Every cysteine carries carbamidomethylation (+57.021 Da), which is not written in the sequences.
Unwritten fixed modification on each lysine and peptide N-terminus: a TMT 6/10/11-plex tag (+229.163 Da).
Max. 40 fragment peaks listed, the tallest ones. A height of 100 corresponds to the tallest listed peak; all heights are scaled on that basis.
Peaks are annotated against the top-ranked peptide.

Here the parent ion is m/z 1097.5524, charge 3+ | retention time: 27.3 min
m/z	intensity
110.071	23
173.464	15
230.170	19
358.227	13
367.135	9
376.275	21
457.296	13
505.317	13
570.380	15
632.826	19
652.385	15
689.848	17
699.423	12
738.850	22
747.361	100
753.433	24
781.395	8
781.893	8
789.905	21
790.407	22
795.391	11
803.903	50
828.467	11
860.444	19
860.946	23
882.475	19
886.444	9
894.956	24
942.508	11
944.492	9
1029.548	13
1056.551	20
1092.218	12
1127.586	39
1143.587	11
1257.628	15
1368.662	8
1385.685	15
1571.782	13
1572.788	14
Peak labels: y1 = 376.275, y2 = 505.317, y3 = 652.385, y4 = 753.433, y5 = 882.475, y6 = 1029.548, y7 = 1143.587, y8 = 1257.628, y9 = 1385.685, y11 = 1571.782, b1 = 358.227, b2 = 457.296, b3 = 570.380, b4 = 699.423, b5 = 828.467, b6 = 942.508, b7 = 1056.551, b8 = 1127.586, b9(2+) = 632.826, b10(2+) = 689.848, b11(2+) = 747.361, b12(2+) = 803.903, b13(2+) = 860.444, y9-NH3 = 1368.662, b11-NH3(2+) = 738.850, b12-NH3(2+) = 795.391, b14-H2O(2+) = 894.956, b15-H2O(2+) = 944.492, int. HND = 367.135, imm(H) = 110.071, tag ion = 230.170, b13(2+)+i = 860.946, y11+i = 1572.788
Interpretation: QVIEENNAHNDLISVQNNFETFEK
Certainty: 0.90
Competing matches: n/a
Modified residues: only the fixed ones
Molecular formula: C138[13C]8H226N36[15N]2O48
Precursor mass error: -8.1 ppm
Bond coverage: 22 of 23
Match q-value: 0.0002
Source protein: PH domain-containing protein (CTHT_0043960, G0S8Z2)
Residues: 262-285
Organism: Chaetomium thermophilum
Order taken from the database: S14-V15

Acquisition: The sample analysed here came from Thermochaetoides thermophila. Conditions of this sample: strain: CGMCC 3.17990; material: mycelium; medium: CCM medium; time: 3 days growth; temperature: 30, 50 and 55 °C mixed in one TMT set; fraction: 10. The proteins had been digested by trypsin. The fragmentation method was HCD, and the measurements were made on Q Exactive Plus.